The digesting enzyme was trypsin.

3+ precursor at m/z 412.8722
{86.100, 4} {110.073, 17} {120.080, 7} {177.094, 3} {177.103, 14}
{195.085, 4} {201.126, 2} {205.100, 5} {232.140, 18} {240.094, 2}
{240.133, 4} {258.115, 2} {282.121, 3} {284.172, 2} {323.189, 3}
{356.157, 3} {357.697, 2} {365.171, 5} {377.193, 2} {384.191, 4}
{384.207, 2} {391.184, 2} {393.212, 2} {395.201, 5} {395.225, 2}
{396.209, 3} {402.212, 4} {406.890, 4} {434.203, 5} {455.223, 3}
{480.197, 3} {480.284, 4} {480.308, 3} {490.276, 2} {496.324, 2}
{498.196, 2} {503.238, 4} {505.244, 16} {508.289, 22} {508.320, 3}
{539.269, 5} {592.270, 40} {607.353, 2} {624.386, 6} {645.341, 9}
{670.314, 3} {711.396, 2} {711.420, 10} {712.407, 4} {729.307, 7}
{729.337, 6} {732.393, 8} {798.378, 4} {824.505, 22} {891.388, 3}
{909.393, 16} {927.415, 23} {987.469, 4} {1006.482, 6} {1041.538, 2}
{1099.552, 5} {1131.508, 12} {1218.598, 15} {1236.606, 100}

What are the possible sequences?
1) HGSLIHSASDGR | 0.99

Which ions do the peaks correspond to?
232.140 (y2), 434.203 (y4), 505.244 (y5), 592.270 (y6), 729.337 (y7), 365.171 (y7++), 1099.552 (y11), 195.085 (b2), 282.121 (b3), 395.201 (b4), 508.289 (b5), 645.341 (b6), 323.189 (b6++), 732.393 (b7), 402.212 (b8++), 503.238 (b10++), 356.157 (y7-H2O++), 377.193 (b4-H2O), 490.276 (b5-H2O), 357.697 (b7-H2O++), 393.212 (b8-H2O++), 987.469 (b10-H2O), 1236.606 (p), 110.073 (immonium H), 396.209 (b4 iso1)

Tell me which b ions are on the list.
b2, b3, b4, b5, b6, b7, b8 and b10.

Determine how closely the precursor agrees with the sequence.
Theoretical m/z 412.8742; mass error -4.8 ppm.

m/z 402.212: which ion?
Ion: b8++. m/z: 402.212. Corresponds to the first 8 residues (HGSLIHSA), charge 2+.

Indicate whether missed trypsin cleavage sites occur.
No.